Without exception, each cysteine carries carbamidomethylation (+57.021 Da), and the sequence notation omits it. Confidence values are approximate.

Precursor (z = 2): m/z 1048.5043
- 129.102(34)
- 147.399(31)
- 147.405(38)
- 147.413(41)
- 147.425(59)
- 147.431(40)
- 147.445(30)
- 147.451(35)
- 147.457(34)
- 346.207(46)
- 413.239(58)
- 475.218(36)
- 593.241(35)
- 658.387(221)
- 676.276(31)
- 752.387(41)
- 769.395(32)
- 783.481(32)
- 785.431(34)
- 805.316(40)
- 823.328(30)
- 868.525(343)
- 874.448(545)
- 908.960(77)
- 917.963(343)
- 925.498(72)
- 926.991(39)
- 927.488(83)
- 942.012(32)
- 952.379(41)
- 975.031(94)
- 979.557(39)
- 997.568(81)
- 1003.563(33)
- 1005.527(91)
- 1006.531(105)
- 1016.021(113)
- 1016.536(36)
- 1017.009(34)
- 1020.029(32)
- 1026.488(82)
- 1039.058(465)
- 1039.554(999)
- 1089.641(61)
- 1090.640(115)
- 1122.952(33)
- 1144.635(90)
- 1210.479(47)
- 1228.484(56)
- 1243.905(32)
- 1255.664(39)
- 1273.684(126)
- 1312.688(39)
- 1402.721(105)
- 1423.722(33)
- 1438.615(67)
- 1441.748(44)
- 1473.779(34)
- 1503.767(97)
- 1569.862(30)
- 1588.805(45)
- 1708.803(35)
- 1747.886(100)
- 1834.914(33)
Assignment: TCSPFTEEFEPLPSKQAK
Estimated probability: 99%
Modified residues: only the fixed ones | Chemical formula: C93H142N22O31S | Monoisotopic mass: 2094.9932 Da | Cleavages seen: 10 of 17 | Precursor neutral mass: 2094.994 Da
Peaks accounted for: 129.102 = y1-H2O, 346.207 = y3, 475.218 = int(PFTE), 593.241 = b5, 658.387 = y6, 676.276 = b6-H2O, 752.387 = y13++, 805.316 = b7-H2O, 823.328 = b7, 868.525 = y8, 874.448 = y15++, 908.960 = y16-H2O++, 917.963 = y16++, 952.379 = b8, 979.557 = y9-H2O, 997.568 = y9, 1144.635 = y10, 1210.479 = b10-H2O, 1228.484 = b10, 1255.664 = y11-H2O, 1273.684 = y11, 1402.721 = y12, 1438.615 = b12, 1503.767 = y13, 1747.886 = y15, 1834.914 = y16

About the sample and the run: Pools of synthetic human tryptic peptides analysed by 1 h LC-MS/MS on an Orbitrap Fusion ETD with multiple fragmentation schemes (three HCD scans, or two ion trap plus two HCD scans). The sample: run type: standard. Fragmented using HCD. No biological sample was used; the peptides were synthesised.